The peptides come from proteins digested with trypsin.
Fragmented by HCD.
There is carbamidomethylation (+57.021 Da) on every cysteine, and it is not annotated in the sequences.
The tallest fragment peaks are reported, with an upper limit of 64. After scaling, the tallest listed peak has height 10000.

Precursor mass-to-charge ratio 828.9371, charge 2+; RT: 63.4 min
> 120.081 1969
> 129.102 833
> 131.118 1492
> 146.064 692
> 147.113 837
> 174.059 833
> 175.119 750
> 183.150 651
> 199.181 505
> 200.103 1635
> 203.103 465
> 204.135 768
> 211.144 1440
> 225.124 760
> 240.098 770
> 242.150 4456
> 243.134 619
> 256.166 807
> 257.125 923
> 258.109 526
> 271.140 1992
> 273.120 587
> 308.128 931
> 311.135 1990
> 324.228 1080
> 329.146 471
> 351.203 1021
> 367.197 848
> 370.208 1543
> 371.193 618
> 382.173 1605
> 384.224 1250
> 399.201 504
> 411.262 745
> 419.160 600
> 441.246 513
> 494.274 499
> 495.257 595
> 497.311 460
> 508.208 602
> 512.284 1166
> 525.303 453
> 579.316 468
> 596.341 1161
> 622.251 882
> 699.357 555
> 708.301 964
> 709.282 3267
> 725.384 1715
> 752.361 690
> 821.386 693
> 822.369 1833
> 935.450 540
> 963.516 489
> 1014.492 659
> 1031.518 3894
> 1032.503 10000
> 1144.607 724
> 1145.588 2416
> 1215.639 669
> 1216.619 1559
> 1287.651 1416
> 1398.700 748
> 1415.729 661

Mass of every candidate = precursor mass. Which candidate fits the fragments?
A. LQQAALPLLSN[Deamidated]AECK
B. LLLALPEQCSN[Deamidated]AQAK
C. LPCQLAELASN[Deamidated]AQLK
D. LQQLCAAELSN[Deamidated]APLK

Choice A (LQQAALPLLSN[Deamidated]AECK). Series b and y, matched ions: 14 for A, 1 for B, 2 for C and 5 for D.

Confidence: almost certain, 99%
Peaks accounted for: y(9) 1032.503, b(2) 242.150, y(6) 709.282, y(10) 1145.588, internal QAA 271.140, y(7) 822.369, internal QA 200.103, y(11) 1216.619, b(3) 370.208, internal LP 211.144, y(12) 1287.651, internal QAAL 384.224, b(5) 512.284, internal LPL 324.228, internal QQ 257.125, y(5) 622.251, y(1) 147.113, y(1)-H2O 129.102, internal AAL 256.166, b(2)-NH3 225.124, y(13)-NH3 1398.700, internal PLLS 411.262, y(13) 1415.729, y(9)-H2O 1014.492, internal LP-CO 183.150, y(3)-NH3 419.160, b(5)-NH3 495.257, y(13)-H2O(2+) 699.357, y(8) 935.450, b(4) 441.246, internal QQAA 399.201, b(5)-H2O 494.274